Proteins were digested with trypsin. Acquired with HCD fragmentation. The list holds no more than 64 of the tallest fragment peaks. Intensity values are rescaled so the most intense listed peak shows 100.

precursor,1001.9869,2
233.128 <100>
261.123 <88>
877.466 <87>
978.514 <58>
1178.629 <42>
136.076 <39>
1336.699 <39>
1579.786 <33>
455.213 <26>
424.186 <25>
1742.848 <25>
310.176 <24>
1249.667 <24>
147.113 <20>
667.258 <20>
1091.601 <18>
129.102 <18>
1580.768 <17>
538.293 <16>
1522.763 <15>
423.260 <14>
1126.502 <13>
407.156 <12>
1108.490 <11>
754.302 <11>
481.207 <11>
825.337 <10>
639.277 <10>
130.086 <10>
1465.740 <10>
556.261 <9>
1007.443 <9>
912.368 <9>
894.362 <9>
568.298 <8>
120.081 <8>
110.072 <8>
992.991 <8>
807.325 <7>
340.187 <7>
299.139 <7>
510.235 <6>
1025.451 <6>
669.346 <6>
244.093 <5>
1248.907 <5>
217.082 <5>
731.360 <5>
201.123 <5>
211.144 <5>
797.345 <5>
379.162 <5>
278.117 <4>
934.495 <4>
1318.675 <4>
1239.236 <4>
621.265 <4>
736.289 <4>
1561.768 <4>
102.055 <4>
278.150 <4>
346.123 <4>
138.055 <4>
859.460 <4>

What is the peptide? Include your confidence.
PYYGGESASITPLEDLYK
Conf.: near certain

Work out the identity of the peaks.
{"102.06": "E immonium", "129.10": "y1-H2O", "130.09": "y1-NH3", "136.08": "Y immonium", "147.11": "y1", "201.12": "SI internal", "211.14": "PL internal", "217.08": "ES internal", "233.13": "a2", "244.09": "GGE internal", "261.12": "b2", "310.18": "y2", "340.19": "PLE internal", "407.16": "YGGE internal", "423.26": "y3", "424.19": "b3", "455.21": "PLED internal", "481.21": "b4", "568.30": "PLEDL internal", "731.36": "PLEDLY internal", "736.29": "b7-H2O", "754.30": "b7", "797.35": "a8", "807.33": "b8-H2O", "825.34": "b8", "859.46": "y7-H2O", "877.47": "y7", "894.36": "b9-H2O", "912.37": "b9", "978.51": "y8", "1007.44": "b10-H2O", "1025.45": "b10", "1091.60": "y9", "1108.49": "b11-H2O", "1126.50": "b11", "1178.63": "y10", "1249.67": "y11", "1336.70": "y12", "1465.74": "y13", "1522.76": "y14", "1561.77": "y15-H2O", "1579.79": "y15", "1742.85": "y16"}